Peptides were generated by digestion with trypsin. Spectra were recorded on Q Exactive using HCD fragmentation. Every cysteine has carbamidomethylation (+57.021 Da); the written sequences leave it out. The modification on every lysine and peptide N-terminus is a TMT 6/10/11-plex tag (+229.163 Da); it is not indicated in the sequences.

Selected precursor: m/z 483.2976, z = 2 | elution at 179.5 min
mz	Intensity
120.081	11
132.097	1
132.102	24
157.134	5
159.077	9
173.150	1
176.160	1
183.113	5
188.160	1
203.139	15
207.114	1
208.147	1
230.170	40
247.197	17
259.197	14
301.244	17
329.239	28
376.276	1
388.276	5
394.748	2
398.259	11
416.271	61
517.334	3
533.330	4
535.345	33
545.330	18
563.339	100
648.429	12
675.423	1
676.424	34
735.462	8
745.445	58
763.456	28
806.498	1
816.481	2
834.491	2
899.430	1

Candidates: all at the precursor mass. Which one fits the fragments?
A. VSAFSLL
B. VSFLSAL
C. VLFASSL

B = VSFLSAL. Count the b and y ions that match: 4 for A, 8 for B and 3 for C.

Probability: 0.99
What each peak is: 120.081 F immonium; 132.102 y1+; 159.077 int. SA; 203.139 y2+; 230.170 cleaved tag; 301.244 a1+; 329.239 b1+; 388.276 a2+; 398.259 b2-H2O+; 416.271 b2+; 535.345 a3+; 545.330 b3-H2O+; 563.339 b3+; 648.429 a4+; 676.424 b4+; 735.462 a5+; 745.445 b5-H2O+; 763.456 b5+; 806.498 a6+; 816.481 b6-H2O+; 834.491 b6+